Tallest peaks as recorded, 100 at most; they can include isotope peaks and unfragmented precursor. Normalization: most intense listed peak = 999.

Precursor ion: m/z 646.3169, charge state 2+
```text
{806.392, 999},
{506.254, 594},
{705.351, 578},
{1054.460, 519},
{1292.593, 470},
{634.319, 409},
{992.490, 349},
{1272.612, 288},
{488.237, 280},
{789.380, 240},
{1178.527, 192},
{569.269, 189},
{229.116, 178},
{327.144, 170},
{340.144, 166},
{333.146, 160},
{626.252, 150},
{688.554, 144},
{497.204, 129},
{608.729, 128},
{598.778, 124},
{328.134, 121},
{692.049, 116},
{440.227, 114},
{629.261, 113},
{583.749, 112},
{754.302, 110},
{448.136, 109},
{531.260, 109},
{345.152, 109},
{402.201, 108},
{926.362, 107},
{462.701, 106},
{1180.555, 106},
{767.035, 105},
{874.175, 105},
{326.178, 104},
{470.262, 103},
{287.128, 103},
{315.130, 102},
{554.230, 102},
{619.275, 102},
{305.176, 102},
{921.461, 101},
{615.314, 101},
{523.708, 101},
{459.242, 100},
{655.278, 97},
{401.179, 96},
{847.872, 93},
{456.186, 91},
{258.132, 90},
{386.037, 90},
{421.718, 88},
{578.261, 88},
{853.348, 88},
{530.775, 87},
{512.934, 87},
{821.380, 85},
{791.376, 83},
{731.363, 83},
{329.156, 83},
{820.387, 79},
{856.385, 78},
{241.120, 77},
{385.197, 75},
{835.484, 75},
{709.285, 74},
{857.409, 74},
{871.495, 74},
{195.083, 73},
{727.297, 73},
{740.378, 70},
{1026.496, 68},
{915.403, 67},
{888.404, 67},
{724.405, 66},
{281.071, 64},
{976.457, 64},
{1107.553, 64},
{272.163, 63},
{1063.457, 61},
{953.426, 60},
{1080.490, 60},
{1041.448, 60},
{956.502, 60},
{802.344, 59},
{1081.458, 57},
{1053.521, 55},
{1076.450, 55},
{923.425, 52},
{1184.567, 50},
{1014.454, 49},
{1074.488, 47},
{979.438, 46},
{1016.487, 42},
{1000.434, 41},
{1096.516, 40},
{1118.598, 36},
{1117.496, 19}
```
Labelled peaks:
y3+ +SAK 305.176
y5+ +SN 506.254
y6+ +Q 634.319
y7+ +A 705.351
y8+ +T 806.392
y9+ +W 992.490
y11+ +N[Deamidated]A 1178.527
b2+ +IN[Deamidated] 229.116
b10+ 1074.488
y4-NH3+ 402.201
y5-H2O+ 488.237
y8-NH3+ 789.380
b5-H2O+ 569.269
b8-NH3+ 856.385
a3+ 272.163
internal-AQSN 401.179
Candidates:
#1 IN[Deamidated]AWTAQSNSAK (confidence 0.99)
Mods: deamidation on N2
Formula: C55H86N16O20
Calculated mass: 1290.6204 Da
Bonds covered: 9 of 11
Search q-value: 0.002
Protein's organism: Mus musculus
Neutral mass: 1290.619 Da
Order not shown by the fragments: S8-N9, A11-K12

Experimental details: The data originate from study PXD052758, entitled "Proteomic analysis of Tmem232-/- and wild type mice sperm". Sample origin: Mus musculus. Recorded for this sample: material: sperm from caudal epididymis; time: 8 weeks old; multiplexed genotypes: Tmem232 knockout and wild type. Digestion: trypsin. Tandem mass spectra were obtained on timsTOF Pro. Fragment peaks have been charge-reduced to 1+ wherever their charge could be determined.